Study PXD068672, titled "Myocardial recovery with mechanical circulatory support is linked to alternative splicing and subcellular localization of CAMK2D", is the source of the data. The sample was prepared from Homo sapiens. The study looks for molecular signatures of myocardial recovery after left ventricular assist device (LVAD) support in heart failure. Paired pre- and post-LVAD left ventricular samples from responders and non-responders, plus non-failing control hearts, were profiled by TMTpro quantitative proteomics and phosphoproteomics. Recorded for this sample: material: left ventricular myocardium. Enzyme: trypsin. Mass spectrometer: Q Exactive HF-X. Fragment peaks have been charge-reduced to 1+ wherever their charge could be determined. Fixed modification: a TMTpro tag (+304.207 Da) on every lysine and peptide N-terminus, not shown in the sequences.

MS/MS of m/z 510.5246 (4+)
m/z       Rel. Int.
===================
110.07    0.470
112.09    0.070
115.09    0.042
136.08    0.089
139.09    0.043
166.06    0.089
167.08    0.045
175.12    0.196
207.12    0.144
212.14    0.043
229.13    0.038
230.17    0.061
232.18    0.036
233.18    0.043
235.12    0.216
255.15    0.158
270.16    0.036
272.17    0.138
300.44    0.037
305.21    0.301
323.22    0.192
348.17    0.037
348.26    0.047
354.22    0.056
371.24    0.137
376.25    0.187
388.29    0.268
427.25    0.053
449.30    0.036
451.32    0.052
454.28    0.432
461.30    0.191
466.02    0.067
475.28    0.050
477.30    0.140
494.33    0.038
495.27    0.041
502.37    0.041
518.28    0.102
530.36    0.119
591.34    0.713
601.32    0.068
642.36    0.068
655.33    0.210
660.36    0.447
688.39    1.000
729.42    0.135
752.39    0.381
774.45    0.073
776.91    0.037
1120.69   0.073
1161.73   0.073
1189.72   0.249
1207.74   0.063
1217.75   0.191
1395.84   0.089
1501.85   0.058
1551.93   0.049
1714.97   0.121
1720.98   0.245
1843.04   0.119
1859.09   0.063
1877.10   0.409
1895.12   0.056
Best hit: ATNS(+79.97)PKPHM(+15.99)VPR
Confidence: 0.99
PTMs: phosphorylation on S4 and oxidation on M9 | Error: +0.6 ppm | Intensity explained: 60% | Backbone bonds with an ion: 9 of 11 | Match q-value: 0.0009 | Protein match: Ankyrin repeat domain-containing protein 17 (ANKRD17, O75179) | Residues: 1937-1948 | Protein's organism: Homo sapiens
Matched peaks: 110.07 is immonium H, 112.09 is immonium R-NH3, 175.12 is y1, 255.15 is y2-NH3, 272.17 is y2, 305.21 is tag ion, 348.26 is a1, 354.22 is y3-NH3, 371.24 is y3, 376.25 is b1, 449.30 is a2, 454.28 is y4-CH4SO, 477.30 is b2, 518.28 is y4, 591.34 is b3, 655.33 is y5, 660.36 is b4-H3PO4, 688.39 is y6-CH4SO, 752.39 is y6, 1120.69 is y7-CH4SO, 1189.72 is b6-H3PO4, 1217.75 is y8-CH4SO